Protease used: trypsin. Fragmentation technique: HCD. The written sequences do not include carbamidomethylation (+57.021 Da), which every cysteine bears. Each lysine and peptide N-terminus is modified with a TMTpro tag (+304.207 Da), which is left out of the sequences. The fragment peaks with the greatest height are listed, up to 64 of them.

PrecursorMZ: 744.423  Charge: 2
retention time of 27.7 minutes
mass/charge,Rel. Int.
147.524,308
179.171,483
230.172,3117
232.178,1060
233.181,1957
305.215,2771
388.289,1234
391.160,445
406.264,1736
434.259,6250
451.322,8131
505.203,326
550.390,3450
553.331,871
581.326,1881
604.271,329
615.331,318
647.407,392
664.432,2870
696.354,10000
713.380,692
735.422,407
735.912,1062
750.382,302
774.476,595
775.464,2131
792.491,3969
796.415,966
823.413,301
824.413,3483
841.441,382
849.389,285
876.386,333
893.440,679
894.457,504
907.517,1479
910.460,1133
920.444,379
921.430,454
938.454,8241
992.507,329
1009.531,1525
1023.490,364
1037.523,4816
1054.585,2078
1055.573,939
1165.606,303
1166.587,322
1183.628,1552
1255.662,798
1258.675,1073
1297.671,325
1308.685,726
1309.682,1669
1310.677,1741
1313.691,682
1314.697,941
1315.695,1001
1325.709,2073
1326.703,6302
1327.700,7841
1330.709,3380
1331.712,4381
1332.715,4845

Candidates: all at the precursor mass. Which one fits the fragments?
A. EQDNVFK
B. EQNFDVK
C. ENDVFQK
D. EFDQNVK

D

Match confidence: confident
Matched peaks: 305.215 tag ion | 391.160 internal-FDQ | 406.264 a(1) | 434.259 b(1) | 451.322 y(1) | 505.203 internal-FDQN | 550.390 y(2) | 553.331 a(2) | 581.326 b(2) | 647.407 y(3)-NH3 | 664.432 y(3) | 696.354 b(3) | 735.422 precursor-H2O++ | 735.912 precursor-NH3++ | 774.476 y(4)-H2O | 775.464 y(4)-NH3 | 792.491 y(4) | 796.415 a(4) | 824.413 b(4) | 907.517 y(5) | 910.460 a(5) | 920.444 b(5)-H2O | 921.430 b(5)-NH3 | 938.454 b(5) | 1009.531 a(6) | 1037.523 b(6) | 1054.585 y(6)